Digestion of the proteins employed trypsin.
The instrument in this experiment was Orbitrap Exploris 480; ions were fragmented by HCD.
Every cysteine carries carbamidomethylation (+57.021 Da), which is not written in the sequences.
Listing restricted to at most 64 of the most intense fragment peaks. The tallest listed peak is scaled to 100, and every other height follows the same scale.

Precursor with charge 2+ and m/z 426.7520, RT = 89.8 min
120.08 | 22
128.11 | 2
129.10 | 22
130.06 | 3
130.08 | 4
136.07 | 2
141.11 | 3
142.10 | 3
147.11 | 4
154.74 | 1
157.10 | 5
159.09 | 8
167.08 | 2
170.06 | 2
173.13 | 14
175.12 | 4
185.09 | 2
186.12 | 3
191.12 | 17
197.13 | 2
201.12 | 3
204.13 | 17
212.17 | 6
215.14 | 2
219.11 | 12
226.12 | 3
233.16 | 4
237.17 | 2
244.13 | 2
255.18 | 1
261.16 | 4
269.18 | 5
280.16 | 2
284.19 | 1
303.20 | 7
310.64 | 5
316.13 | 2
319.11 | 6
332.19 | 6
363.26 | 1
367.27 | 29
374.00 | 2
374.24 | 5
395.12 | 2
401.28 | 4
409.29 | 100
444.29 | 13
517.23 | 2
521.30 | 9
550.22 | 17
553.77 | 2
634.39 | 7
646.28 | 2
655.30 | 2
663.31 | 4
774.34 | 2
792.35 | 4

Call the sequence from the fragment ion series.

The precursor is at m/z 426.7520, its charge is 2+, and its neutral mass is 851.489 Da.

Stepping through the y ions from the C-terminus, beginning from water plus a proton (19.018):
y1 147.11: +128.09 = K
y2 204.13: +57.02 = G
y3 303.20: +99.07 = V
y4 374.24: +71.04 = A
y5 521.30: +147.06 = F
y6 634.39: +113.09 = L/I
Step from the final y ion to the whole peptide (MH+): 218.11 = a gap (could be A + F, in either order)

The b-ion series, read from the N-terminus, with a start of 1.007 (one proton):
b2 219.11: +218.10 = a gap (could be A + F, in either order)
b3 332.19: +113.08 = L/I

Partial sequence: {218.10}LFAVGK. Mass does not tell L from I, so L stands for either.

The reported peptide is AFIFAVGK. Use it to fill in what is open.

AF accounts for the 218.10 gap (calc. 218.106).
Calculated mass 851.491 Da; observed 851.489 Da.

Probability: 99%
Explained peaks: 120.08 = Imm-F; 129.10 = y1-18; 130.08 = y1-17; 147.11 = y1; 186.12 = y2-18; 191.12 = a2; 204.13 = y2; 219.11 = b2; 261.16 = y5^2; 303.20 = y3; 332.19 = b3; 374.24 = y4; 521.30 = y5; 634.39 = y6